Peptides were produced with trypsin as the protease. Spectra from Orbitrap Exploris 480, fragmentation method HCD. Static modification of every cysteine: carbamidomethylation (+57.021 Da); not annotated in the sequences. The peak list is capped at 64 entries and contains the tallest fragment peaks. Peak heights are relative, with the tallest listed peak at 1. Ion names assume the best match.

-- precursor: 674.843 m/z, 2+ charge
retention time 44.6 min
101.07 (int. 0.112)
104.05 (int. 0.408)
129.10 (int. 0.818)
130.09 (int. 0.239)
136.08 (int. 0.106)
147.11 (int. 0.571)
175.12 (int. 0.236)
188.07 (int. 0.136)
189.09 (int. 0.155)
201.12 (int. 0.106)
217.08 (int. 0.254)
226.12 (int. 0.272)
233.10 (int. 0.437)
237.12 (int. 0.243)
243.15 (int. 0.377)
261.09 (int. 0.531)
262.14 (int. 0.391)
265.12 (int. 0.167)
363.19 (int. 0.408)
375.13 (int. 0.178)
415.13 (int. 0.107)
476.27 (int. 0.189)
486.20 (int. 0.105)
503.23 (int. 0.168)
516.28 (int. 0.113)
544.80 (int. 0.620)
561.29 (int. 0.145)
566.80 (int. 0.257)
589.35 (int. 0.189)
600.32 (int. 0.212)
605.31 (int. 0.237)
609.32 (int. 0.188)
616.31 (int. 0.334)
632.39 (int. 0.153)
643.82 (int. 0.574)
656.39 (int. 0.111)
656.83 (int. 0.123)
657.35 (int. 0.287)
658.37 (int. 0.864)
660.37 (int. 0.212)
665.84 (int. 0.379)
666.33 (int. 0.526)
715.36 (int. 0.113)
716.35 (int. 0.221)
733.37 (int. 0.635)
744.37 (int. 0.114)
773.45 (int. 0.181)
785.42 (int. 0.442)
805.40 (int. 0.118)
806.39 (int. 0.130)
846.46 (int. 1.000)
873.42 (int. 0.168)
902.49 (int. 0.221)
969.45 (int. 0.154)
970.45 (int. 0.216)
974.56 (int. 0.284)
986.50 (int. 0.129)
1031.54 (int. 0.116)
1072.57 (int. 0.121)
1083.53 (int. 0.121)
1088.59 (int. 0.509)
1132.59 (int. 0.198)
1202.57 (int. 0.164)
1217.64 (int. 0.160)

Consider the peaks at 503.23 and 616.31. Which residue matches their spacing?
The two peaks differ by 113.08; this matches leucine or isoleucine (L/I), residue mass 113.08.

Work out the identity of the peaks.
[(846.46, "y(7)"), (129.10, "y(1)-H2O"), (733.37, "y(6)"), (544.80, "y(9)++"), (147.11, "y(1)"), (261.09, "b(2)"), (666.33, "parent-NH3++"), (1088.59, "y(9)"), (233.10, "a(2)"), (104.05, "M immonium"), (363.19, "y(3)"), (262.14, "y(2)"), (665.84, "parent-H2O++"), (243.15, "int(NK)"), (616.31, "b(5)"), (974.56, "y(8)"), (217.08, "int(TD)"), (130.09, "y(1)-NH3"), (605.31, "y(5)"), (716.35, "y(6)-NH3"), (600.32, "y(10)-H2O++"), (476.27, "y(4)"), (609.32, "y(10)++"), (375.13, "b(3)"), (503.23, "b(4)"), (873.42, "b(7)"), (1202.57, "b(10)"), (1217.64, "y(10)"), (189.09, "int(TD-CO)"), (986.50, "b(8)"), (744.37, "b(6)"), (715.36, "y(6)-H2O"), (101.07, "Q immonium"), (486.20, "b(4)-NH3")]

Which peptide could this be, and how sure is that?
MENKIQELTDK (confidence 99%)

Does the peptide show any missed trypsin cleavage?
missed=1; after K4.